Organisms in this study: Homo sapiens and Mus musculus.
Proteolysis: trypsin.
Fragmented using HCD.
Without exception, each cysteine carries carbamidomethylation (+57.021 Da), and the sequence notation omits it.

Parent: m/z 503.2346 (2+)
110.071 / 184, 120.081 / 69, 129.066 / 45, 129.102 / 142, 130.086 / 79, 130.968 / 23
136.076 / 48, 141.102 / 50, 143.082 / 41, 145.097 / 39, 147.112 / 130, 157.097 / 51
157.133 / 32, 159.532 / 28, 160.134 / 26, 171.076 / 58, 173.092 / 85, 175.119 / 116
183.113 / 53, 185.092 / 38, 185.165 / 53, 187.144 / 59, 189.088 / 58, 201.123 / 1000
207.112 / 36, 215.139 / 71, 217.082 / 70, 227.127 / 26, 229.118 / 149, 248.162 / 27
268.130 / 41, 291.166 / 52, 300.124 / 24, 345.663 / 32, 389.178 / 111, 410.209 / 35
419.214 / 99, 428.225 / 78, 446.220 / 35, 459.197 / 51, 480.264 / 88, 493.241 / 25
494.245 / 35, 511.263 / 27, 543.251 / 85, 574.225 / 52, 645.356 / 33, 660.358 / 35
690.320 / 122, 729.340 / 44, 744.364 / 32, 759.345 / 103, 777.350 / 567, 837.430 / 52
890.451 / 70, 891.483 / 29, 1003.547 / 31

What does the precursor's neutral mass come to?
Mass (neutral) 1004.455 Da, computed as (m/z − 1.00728) × 2.

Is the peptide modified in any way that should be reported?
None to report.

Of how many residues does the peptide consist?
Its length is 9 residues.

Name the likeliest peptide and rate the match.
DISFDHSGK
How sure: very strong
Not ruled out: none in contention

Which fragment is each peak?
imm H at 110.071, imm F at 120.081, y1-H2O at 129.102, y1-NH3 at 130.086, y1 at 147.112, a2 at 201.123, b2 at 229.118, y3 at 291.166, y6++ at 345.663, y7++ at 389.178, y4-H2O at 410.209, y4 at 428.225, y5 at 543.251, y6 at 690.320, y7-H2O at 759.345, y7 at 777.350

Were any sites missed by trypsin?
Zero.

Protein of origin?
Platelet-activating factor acetylhydrolase IB subunit beta (PAFAH1B1, P43034, Homo sapiens), residues 155 to 163 (other genes whose proteins hold it: 1).

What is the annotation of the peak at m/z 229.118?
mz=229.118; ion=b2; description=the first 2 residues (DI), charge 1+